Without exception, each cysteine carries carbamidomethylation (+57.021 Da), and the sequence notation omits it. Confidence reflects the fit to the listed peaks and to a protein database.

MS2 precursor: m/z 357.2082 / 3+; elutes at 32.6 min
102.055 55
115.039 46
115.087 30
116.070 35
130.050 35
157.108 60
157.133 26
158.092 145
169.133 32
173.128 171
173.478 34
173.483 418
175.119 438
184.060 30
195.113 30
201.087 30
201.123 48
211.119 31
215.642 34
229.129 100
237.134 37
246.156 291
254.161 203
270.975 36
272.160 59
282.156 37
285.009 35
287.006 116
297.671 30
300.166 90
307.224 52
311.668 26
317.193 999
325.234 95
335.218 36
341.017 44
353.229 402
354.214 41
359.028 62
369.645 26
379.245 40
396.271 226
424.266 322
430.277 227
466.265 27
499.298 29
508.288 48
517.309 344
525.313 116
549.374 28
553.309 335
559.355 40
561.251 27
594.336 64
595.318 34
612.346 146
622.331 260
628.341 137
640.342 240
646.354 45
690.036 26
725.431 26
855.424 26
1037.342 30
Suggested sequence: RPVAESLAAR - 99%
Intensity explained: 78%; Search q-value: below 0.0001; Protein's organism: Chlamydomonas reinhardtii; Precursor neutral mass: 1068.603 Da
Assignments: {"102.055": "imm E", "157.108": "y1-H2O+", "158.092": "y1-NH3+", "173.128": "int SL-CO", "175.119": "y1+", "201.087": "int AE", "201.123": "int SL", "215.642": "y4++", "229.129": "y2-NH3+", "237.134": "b2-NH3+", "246.156": "y2+", "254.161": "b2+", "272.160": "int SLA", "300.166": "y3-NH3+", "311.668": "b6-H2O++", "317.193": "y3+", "325.234": "a3+", "335.218": "b3-H2O+", "353.229": "b3+", "396.271": "a4+", "424.266": "b4+", "430.277": "y4+", "499.298": "y5-H2O+", "517.309": "y5+", "525.313": "a5+", "553.309": "b5+", "612.346": "a6+", "622.331": "b6-H2O+", "628.341": "y6-H2O+", "640.342": "b6+", "646.354": "y6+"}

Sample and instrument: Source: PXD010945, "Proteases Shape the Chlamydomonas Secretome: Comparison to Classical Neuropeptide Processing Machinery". Taxonomy: Chlamydomonas reinhardtii. Experimental condition: material: soluble secretome of mating gametes; extract: SDS-PAGE gel slice, tryptic digest. Digestion was done with trypsin. The spectra come from Orbitrap Fusion, and fragmentation was by HCD.